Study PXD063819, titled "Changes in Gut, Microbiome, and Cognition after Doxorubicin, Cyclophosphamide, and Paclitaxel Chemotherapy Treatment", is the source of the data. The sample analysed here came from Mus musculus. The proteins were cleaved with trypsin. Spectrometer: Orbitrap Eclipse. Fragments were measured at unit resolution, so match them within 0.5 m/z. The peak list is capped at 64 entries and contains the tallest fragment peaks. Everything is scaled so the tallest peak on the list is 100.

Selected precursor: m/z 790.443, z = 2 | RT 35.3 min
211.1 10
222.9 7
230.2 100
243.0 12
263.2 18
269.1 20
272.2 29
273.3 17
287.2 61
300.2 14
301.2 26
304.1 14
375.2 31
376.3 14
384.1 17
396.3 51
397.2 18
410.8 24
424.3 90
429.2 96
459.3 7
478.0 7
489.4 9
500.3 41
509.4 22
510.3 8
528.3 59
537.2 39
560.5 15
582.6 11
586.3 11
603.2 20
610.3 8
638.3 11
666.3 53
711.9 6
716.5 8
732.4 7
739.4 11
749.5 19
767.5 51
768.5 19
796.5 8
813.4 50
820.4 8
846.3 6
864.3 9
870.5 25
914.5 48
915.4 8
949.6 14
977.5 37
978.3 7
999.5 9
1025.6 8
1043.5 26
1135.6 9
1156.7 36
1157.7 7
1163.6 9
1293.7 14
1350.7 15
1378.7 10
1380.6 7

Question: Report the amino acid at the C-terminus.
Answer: R (arginine).

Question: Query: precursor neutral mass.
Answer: M = (m/z − 1.00728) × 2 = 1578.871 Da.

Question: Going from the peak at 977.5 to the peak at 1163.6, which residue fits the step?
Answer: They sit 186.1 apart, and that matches tryptophan (W) (residue mass 186.1).

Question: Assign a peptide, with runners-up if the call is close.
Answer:
- [TMT6plex]-GHLETPIWIER | confident, 99%

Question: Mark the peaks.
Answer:
* 424.3 = b2
* 287.2 = b1
* 666.3 = b4
* 767.5 = b5
* 396.3 = a2
* 813.4 = y6
* 914.5 = y7
* 537.2 = b3
* 977.5 = b7
* 1156.7 = y9
* 1043.5 = y8
* 509.4 = a3
* 603.2 = y4
* 768.5 = b5+i
* 1293.7 = y10
* 304.1 = y2
* 638.3 = a4
* 739.4 = a5
* 586.3 = y4-NH3
* 1135.6 = a8
* 1163.6 = b8
* 489.4 = b7^2
* 864.3 = b6
* 915.4 = y7+i
* 716.5 = y5
* 796.5 = y6-NH3
* 1025.6 = y8-H2O
* 1157.7 = y9+i
* 978.3 = b7+i
* 846.3 = b6-H2O

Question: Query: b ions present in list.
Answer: b1, b2, b3, b4, b5, b6, b7 and b8.

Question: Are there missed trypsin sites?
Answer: There are none.

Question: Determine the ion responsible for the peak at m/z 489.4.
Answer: The ion b7^2 accounts for m/z 489.4: the first 7 residues (GHLETPI), charge 2+.

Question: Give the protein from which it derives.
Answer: Neutral alpha-glucosidase AB (Ganab, Q8BHN3), residues 881 to 891.